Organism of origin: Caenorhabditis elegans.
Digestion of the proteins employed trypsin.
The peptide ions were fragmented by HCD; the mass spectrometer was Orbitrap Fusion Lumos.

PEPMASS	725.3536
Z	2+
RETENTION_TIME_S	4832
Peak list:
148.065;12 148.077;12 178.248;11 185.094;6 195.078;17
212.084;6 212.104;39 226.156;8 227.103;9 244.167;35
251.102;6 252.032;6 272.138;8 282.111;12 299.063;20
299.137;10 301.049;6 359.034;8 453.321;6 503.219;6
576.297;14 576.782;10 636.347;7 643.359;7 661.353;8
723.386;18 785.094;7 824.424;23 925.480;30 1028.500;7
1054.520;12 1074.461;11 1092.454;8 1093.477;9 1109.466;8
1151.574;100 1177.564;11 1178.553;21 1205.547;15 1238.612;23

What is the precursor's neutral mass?
Using (m/z − 1.00728) × 2, the mass is 1448.693 Da.

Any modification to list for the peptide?
No modification to report.

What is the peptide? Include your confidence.
NPSPETTSSFLNR (prob. 0.99)

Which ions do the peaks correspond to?
PS internal 185.094
b2-NH3 195.078
b2 212.104
PE internal 227.103
y2-NH3 272.138
b3-NH3 282.111
b3 299.137
y10++ 576.297
y5 636.347
y6 723.386
y7 824.424
y8 925.480
y9 1054.520
y10 1151.574
y11 1238.612

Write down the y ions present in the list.
y5, y6, y7, y8, y9, y10 and y11.